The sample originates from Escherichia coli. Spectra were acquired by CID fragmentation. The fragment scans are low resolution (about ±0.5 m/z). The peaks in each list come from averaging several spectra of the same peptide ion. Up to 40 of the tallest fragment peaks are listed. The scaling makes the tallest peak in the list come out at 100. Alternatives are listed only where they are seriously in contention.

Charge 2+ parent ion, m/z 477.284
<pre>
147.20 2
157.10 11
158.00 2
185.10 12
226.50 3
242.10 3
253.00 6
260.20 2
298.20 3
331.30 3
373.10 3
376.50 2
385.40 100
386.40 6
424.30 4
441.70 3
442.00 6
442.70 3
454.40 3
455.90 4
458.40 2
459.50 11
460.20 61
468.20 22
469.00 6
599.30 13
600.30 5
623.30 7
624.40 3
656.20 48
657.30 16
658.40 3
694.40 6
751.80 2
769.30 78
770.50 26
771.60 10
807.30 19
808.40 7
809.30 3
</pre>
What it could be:
- AILGMHAIK (99%)
Modifications: none; Elemental formula: C43H76N12O10S; Theoretical neutral mass: 952.5528 Da; Share of listed intensity explained: 65%; Protein's organism: Escherichia coli
Annotation: 147.20: y1; 157.10: a2; 185.10: b2; 242.10: y2-H2O; 260.20: y2; 298.20: b3; 331.30: y3; 385.40: y7^2+; 441.70: y8^2+; 599.30: y5; 600.30: y5 isotope; 623.30: b6; 624.40: b6 isotope; 656.20: y6; 657.30: y6 isotope; 694.40: b7; 769.30: y7; 807.30: b8; 808.40: b8 isotope